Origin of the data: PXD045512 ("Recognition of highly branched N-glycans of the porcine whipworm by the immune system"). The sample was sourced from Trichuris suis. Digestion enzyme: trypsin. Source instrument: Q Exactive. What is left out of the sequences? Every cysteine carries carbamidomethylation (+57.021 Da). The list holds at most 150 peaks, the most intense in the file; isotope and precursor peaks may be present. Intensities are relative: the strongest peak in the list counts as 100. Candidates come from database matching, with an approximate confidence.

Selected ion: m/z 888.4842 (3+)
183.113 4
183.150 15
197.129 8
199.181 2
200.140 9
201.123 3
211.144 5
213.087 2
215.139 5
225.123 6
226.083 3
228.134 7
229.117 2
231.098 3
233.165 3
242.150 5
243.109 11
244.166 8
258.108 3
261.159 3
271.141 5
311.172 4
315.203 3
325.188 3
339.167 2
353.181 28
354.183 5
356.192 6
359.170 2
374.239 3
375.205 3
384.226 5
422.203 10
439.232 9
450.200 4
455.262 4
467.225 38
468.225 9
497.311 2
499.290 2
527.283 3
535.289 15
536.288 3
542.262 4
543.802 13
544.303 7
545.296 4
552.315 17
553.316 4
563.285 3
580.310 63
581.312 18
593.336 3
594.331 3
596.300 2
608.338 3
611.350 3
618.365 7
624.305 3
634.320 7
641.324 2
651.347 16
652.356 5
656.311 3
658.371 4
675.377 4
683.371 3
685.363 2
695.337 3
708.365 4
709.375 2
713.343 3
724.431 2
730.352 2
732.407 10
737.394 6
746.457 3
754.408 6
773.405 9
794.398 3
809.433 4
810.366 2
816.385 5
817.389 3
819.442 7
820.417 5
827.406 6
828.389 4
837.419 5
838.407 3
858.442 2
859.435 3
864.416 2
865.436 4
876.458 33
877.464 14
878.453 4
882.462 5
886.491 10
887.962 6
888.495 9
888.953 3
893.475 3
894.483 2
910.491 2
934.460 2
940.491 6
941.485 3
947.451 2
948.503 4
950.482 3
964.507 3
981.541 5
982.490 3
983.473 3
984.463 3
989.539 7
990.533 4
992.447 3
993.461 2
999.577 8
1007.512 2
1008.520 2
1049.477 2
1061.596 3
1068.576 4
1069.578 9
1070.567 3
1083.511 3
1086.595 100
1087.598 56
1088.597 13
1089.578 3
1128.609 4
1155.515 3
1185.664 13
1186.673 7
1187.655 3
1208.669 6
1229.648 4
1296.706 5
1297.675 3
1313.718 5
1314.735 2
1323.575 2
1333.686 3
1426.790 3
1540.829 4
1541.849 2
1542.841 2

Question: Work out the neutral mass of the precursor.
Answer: Using (m/z − 1.00728) × 3, the mass is 2662.431 Da.

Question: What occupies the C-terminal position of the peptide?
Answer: Lysine, written K.

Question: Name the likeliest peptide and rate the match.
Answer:
1. QLQNIAGELGVNLQVPIGSGGPFNIK | good

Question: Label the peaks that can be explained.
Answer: 374.24 y3 | 261.16 y4^2+ | 618.37 y5 | 675.38 y6 | 732.41 y7 | 819.44 y8 | 876.46 y9 | 989.54 y10 | 1086.60 y11 | 543.80 y11^2+ | 1185.66 y12 | 593.34 y12^2+ | 1313.72 y13 | 1426.79 y14 | 1540.83 y15 | 242.15 b2 | 858.44 y9-H2O | 859.44 y9-NH3 | 1068.58 y11-H2O | 1069.58 y11-NH3 | 535.29 y11-NH3^2+ | 1296.71 y13-NH3 | 225.12 b2-NH3 | 353.18 b3-NH3 | 467.23 b4-NH3 | 580.31 b5-NH3 | 651.35 b6-NH3 | 708.37 b7-NH3 | 837.42 b8-NH3 | 950.48 b9-NH3 | 1007.51 b10-NH3 | 888.50 parent^3+ | 183.15 internal PI-CO | 197.13 internal VP | 200.14 internal NI-CO | 211.14 internal PI | 228.13 internal NI | 243.11 internal QN | 258.11 internal AGE | 271.14 internal GVN | 325.19 internal QVP | 356.19 internal LQN | 359.17 internal PFN | 375.21 internal FNI | 384.23 internal LGVN | 455.26 internal VNLQ | 354.18 b3-NH3 13C | 468.23 b4-NH3 13C | 544.30 y11^2+ 13C | 581.31 b5-NH3 13C | 652.36 b6-NH3 13C | 709.38 b7-NH3 13C | 877.46 y9 13C | 1008.52 b10-NH3 13C | 1087.60 y11 13C | 1088.60 y11 13C2 | 1186.67 y12 13C
Likely interfering peptide: GGTTSEALEDFTGGLTELIDLTEAPK/3 at m/z 889.11, with 244.17 y2 | 315.20 y3 | 545.30 y5 | 773.41 y7 | 886.49 y8 | 999.58 y9 | 1128.61 y10 | 1323.58 b14